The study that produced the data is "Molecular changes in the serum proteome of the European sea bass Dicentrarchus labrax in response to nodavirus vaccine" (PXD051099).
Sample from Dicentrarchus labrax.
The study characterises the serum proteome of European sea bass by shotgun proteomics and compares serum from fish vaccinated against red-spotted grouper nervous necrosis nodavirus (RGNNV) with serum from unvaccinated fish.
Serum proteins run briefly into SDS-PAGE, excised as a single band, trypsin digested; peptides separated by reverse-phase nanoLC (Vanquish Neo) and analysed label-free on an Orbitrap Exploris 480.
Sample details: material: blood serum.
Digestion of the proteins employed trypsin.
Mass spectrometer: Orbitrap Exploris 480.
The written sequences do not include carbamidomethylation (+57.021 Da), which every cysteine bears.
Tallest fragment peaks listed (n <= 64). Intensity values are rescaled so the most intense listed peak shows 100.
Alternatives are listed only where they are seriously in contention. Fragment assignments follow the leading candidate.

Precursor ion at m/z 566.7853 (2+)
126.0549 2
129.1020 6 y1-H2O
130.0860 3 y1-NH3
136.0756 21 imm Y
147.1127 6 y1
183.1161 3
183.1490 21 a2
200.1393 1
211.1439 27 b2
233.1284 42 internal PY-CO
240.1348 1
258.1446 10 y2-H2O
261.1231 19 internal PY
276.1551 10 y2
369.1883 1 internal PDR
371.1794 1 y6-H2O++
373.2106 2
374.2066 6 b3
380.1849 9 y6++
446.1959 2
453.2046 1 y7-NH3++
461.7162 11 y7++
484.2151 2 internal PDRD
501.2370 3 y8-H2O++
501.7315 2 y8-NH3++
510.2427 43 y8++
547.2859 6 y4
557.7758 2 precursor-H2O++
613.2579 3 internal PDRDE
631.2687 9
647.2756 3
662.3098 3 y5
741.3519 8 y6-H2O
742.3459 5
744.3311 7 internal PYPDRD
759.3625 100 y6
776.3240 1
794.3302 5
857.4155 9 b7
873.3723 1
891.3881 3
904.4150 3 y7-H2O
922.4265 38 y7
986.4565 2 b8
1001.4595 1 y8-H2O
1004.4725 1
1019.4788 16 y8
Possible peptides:
1. LPYPDRDEK (0.99)
Error: +0.0 ppm | Explained intensity: 92% | Bonds covered: 7 of 8 | Species: Dicentrarchus labrax | Cleavage: one end was not made by the enzyme | Stretches of unproven order: R6-D7